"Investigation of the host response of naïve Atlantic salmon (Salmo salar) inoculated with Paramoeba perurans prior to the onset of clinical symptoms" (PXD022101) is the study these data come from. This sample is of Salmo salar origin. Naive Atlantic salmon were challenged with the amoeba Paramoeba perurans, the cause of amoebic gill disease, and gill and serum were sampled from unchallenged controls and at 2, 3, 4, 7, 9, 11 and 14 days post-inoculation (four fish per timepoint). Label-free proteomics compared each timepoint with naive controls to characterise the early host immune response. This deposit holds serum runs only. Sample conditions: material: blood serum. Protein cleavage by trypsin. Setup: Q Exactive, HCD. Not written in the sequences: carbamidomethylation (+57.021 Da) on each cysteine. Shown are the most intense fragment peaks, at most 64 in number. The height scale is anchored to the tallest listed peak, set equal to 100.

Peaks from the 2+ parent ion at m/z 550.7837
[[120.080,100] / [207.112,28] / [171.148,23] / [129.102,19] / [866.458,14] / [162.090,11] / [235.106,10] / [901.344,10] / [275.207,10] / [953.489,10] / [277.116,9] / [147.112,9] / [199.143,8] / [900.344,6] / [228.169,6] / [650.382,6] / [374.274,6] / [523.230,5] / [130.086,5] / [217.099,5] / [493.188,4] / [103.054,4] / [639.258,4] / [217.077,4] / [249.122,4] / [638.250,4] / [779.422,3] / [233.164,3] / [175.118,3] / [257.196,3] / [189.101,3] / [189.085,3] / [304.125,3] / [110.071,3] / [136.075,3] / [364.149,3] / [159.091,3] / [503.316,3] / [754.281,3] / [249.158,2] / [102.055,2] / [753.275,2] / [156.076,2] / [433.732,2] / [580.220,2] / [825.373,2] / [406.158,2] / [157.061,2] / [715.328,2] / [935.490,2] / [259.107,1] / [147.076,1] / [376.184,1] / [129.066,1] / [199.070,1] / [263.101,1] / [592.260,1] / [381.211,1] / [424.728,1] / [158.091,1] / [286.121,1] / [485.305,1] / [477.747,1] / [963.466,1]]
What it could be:
- FSSEFEVKK, 0.99
Modifications: none
Monoisotopic mass: 1099.5550 Da
Error: -1.9 ppm
Share of listed intensity explained: 67%
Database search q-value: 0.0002
Protein match: Venom factor isoform X1 (LOC106592053, A0ABM3DZ83)
Species: Salmo salar
Residues the ladder does not order: none
Annotated peaks: 147.112 is y1 +K, 275.207 is y2 +K, 374.274 is y3 +V, 503.316 is y4 +E, 650.382 is y5 +F, 779.422 is y6 +E, 866.458 is y7 +S, 433.732 is y7^2+, 953.489 is y8 +S, 235.106 is b2 +FS, 129.102 is y1-H2O, 130.086 is y1-NH3, 257.196 is y2-H2O, 485.305 is y4-H2O, 381.211 is y6-H2O^2+, 424.728 is y7-H2O^2+, 304.125 is b3-H2O, 207.112 is a2, 228.169 is internal VK, 249.122 is internal EF-CO, 259.107 is internal EF-H2O, 277.116 is internal EF, 364.149 is internal SEF, 376.184 is internal FEV, 406.158 is internal EFE, 493.188 is internal SEFE, 102.055 is Imm-E, 120.080 is Imm-F
Likely co-fragmented peptide: VVFDDCTSR (2+, m/z 549.74): 175.118 is y1, 199.143 is b2, 523.230 is y4, 638.250 is y5, 753.275 is y6, 900.344 is y7